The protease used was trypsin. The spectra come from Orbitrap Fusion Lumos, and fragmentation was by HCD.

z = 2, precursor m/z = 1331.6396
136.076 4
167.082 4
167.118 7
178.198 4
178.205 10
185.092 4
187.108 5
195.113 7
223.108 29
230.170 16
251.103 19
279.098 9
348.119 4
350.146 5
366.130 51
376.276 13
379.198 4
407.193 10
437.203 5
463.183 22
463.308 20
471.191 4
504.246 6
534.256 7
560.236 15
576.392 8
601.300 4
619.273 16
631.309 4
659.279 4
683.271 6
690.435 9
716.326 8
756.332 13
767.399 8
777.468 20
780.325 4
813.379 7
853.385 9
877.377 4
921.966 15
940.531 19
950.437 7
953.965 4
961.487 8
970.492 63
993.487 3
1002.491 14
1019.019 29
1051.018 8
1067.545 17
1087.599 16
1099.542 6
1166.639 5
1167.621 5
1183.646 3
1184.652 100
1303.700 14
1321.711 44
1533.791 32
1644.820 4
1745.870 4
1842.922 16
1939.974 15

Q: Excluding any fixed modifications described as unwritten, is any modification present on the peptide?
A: Yes. Modification(s): oxidation on M9 and a TMT 6/10/11-plex tag on K21.

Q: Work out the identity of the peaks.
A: 376.276 [y1 +K(+229.16)] | 463.308 [y2 +S] | 576.392 [y3 +I] | 690.435 [y4 +N] | 777.468 [y5 +S] | 940.531 [y6 +Y] | 1087.599 [y7 +F] | 1184.652 [y8 +P] | 1321.711 [y9 +H] | 1533.791 [y11 +PD] | 767.399 [y11^2] | 953.965 [y14^2 +PM(+15.99)E] | 1002.491 [y15^2 +P] | 1051.018 [y16^2 +P] | 1099.542 [y17^2 +P] | 251.103 [b2 +SY] | 366.130 [b3 +D] | 1166.639 [y8-H2O] | 1167.621 [y8-NH3] | 1303.700 [y9-H2O] | 1644.820 [y12-H2O] | 1745.870 [y13-CH4SO] | 1842.922 [y14-CH4SO] | 921.966 [y14-CH4SO^2] | 1939.974 [y15-CH4SO] | 970.492 [y15-CH4SO^2] | 993.487 [y15-H2O^2] | 1019.019 [y16-CH4SO^2] | 1067.545 [y17-CH4SO^2] | 348.119 [b3-H2O] | 223.108 [a2] | 167.118 [internal PP-CO] | 195.113 [internal PP] | 279.098 [internal YD] | 350.146 [internal PDH] | 471.191 [internal PPM(+15.99)E] | 683.271 [internal PPM(+15.99)EPD] | 136.076 [imm Y] | 230.170 [whole tag]

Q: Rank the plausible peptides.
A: SYDVPPPPM(+15.99)EPDHPFYSNISK(+229.16)
Conf.: 98%

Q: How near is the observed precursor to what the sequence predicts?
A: We calculate m/z 1331.6385, so the error is +0.8 ppm.

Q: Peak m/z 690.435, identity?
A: The identity of the m/z 690.435 peak is y4: the last 4 residues (NISK), charge 1+.